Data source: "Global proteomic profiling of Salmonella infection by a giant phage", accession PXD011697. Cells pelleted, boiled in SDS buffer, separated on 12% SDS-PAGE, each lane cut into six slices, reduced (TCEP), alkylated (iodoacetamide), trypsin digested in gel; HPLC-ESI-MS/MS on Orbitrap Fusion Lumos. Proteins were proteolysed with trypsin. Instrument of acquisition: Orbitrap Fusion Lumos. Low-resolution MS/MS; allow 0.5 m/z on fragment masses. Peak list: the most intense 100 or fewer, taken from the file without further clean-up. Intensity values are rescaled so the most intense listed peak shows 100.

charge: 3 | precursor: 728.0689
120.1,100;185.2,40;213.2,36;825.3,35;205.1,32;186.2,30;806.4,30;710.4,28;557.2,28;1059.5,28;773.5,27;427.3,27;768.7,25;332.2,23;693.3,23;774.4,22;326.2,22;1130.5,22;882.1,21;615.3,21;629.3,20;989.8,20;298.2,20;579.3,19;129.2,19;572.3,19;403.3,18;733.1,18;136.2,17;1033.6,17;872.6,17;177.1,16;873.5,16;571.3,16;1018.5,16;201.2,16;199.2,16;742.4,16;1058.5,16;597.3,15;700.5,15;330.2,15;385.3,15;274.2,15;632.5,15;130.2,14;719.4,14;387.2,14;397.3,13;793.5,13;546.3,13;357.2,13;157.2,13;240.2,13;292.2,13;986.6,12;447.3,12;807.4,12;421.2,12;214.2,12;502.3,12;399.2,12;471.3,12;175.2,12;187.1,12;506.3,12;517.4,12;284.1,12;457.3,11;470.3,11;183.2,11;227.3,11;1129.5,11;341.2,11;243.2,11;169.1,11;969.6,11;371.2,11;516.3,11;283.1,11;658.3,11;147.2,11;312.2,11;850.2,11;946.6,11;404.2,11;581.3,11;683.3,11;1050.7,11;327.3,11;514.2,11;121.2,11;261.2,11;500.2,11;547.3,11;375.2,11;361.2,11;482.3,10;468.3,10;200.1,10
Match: FGSELLAK[+57.0215]FVNILM[+15.9949]VDGKK (prob. 70%)
Observed mass: 2181.185 Da
Ion assignments: 120.1 (imm. F) | 825.3 (y14++) | 205.1 (b2) | 806.4 (y7) | 768.7 (y13++) | 332.2 (y3) | 693.3 (y6) | 629.3 (b6-H2O) | 989.8 (y17++) | 733.1 (y12++) | 1033.6 (y9) | 177.1 (a2) | 1018.5 (b18++ or y18++) | 632.5 (b11++) | 546.3 (y5) | 292.2 (b3) | 447.3 (y4) | 807.4 (y7 13C) | 421.2 (b4) | 516.3 (b5-H2O) | 147.2 (y1) | 1050.7 (b9)